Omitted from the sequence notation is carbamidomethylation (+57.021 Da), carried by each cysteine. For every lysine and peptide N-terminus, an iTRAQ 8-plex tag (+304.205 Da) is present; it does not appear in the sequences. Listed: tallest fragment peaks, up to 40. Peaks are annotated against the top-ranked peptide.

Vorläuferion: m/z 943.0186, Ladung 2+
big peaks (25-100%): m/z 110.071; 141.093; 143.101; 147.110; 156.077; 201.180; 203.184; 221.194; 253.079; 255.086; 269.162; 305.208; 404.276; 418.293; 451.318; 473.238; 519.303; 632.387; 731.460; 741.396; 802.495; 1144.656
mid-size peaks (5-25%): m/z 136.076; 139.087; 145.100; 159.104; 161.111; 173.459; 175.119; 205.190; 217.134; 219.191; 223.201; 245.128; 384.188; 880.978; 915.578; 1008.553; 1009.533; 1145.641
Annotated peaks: {"y1": 156.077, "b2": 519.303, "imm. H": 110.071, "b4": 731.460, "b3": 632.387, "b5": 802.495, "b1": 404.276, "internal DPFI": 473.238, "b8": 1144.656, "y2": 269.162, "y6": 741.396, "internal PF": 245.128, "y3": 384.188, "internal PF-28": 217.134, "b6": 915.578}
Interpretation: VDIVAINDPFIDLH, probability 99%
Chemical formula: C80[13C]7H137N20[15N]O25
Error: -3.9 ppm
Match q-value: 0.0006
Specificity: one end was not made by the enzyme
Order not shown by the fragments: N7-D8, P9-I11

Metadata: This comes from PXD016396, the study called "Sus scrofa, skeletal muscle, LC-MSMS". The sample under study is from Sus scrofa domesticus. The proteins underwent trypsin digestion. Acquisition: HCD on Orbitrap Fusion.